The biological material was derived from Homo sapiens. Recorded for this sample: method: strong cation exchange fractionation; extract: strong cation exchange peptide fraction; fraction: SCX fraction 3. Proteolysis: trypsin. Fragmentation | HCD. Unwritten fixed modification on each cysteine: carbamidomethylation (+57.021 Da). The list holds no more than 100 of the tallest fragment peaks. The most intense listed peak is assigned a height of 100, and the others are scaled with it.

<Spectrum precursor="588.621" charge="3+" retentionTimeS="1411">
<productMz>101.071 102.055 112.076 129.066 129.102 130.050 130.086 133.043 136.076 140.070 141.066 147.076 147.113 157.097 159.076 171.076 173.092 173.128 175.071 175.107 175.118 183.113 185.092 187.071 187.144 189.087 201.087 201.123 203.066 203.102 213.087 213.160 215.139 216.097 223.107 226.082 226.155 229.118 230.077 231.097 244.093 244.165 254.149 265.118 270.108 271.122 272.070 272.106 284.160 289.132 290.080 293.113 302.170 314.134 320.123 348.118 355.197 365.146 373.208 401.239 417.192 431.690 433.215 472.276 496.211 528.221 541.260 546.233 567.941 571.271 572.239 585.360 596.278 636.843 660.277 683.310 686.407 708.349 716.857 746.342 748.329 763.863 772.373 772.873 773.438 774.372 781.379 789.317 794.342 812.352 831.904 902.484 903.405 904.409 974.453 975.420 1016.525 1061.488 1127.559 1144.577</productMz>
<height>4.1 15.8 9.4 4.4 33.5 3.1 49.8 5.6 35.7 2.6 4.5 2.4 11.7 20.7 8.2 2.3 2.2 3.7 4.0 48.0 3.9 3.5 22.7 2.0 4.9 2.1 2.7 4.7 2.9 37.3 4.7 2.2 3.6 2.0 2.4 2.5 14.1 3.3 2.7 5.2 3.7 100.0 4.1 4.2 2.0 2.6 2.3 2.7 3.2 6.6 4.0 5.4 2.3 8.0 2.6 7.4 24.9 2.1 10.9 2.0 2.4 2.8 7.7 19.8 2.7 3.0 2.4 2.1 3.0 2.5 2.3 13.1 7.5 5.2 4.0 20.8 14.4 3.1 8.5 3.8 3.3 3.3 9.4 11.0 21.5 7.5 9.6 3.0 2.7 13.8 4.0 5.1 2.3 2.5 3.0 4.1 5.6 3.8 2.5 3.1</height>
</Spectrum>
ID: TTECKQNESTIVEPK 0.99
Matched intensity: 70%
Source protein: Nipped-B-like protein (NIPBL, Q6KC79)
Position in protein: 658-672
Observed mass: 1762.841 Da
Peak labels: 147.113 is y1; 244.165 is y2; 373.208 is y3; 472.276 is y4; 585.360 is y5; 686.407 is y6; 773.438 is y7; 902.484 is y8; 1016.525 is y9; 1144.577 is y10; 636.843 is y11++; 716.857 is y12++; 781.379 is y13++; 831.904 is y14++; 203.102 is b2; 748.329 is b6; 431.690 is b7++; 496.211 is b8++; 129.102 is y1-H2O; 130.086 is y1-NH3; 226.155 is y2-H2O; 355.197 is y3-H2O; 1127.559 is y10-NH3; 708.349 is y12-NH3++; 772.373 is y13-H2O++; 772.873 is y13-NH3++; 185.092 is b2-H2O; 314.134 is b3-H2O; 175.107 is a2; 171.076 is ST-H2O internal; 187.144 is TI-CO internal; 189.087 is ST internal; 201.123 is VE-CO internal; 213.087 is TE-H2O internal; 213.160 is IV internal; 215.139 is TI internal; 216.097 is NE-CO internal; 226.082 is NE-H2O internal; 229.118 is VE internal; 231.097 is TE internal; 244.093 is NE internal; 272.070 is EC-H2O internal; 284.160 is STI-H2O internal; 289.132 is CK internal; 290.080 is EC internal; 302.170 is STI internal; 401.239 is STIV internal; 417.192 is CKQ internal; 546.233 is ECKQ internal; 101.071 is imm Q; 102.055 is imm E; 133.043 is imm C(cam)